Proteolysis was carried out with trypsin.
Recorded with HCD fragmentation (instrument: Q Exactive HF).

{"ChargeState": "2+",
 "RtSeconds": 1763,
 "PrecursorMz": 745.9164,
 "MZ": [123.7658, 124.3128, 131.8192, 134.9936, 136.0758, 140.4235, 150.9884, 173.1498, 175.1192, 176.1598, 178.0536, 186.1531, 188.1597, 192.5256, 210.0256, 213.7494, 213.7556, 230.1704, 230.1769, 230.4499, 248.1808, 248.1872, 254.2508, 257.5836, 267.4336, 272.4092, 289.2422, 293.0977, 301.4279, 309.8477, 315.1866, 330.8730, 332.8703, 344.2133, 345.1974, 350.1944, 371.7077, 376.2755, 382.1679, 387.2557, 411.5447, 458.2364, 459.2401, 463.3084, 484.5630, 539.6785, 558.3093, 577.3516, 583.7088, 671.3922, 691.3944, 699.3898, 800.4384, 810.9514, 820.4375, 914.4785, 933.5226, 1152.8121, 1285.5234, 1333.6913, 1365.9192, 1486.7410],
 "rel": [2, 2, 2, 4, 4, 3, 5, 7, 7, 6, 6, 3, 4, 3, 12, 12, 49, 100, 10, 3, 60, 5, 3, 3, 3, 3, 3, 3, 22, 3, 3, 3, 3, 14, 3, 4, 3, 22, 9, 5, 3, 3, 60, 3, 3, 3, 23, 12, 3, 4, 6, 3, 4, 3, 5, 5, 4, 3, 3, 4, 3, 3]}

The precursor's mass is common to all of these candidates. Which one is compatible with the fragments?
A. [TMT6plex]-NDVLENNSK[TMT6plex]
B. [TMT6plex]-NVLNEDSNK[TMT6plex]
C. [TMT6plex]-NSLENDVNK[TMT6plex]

A, sequence [TMT6plex]-NDVLENNSK[TMT6plex]. The counts of b and y ions that match are 12 for A, 4 for B and 2 for C.

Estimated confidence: 0.99
Assignments:
- y1, 376.2755
- y2, 463.3084
- y3, 577.3516
- y4, 691.3944
- y5, 820.4375
- y6, 933.5226
- b1, 344.2133
- b2, 459.2401
- b3, 558.3093
- b4, 671.3922
- b5, 800.4384
- b6, 914.4785
- cleaved tag, 230.1704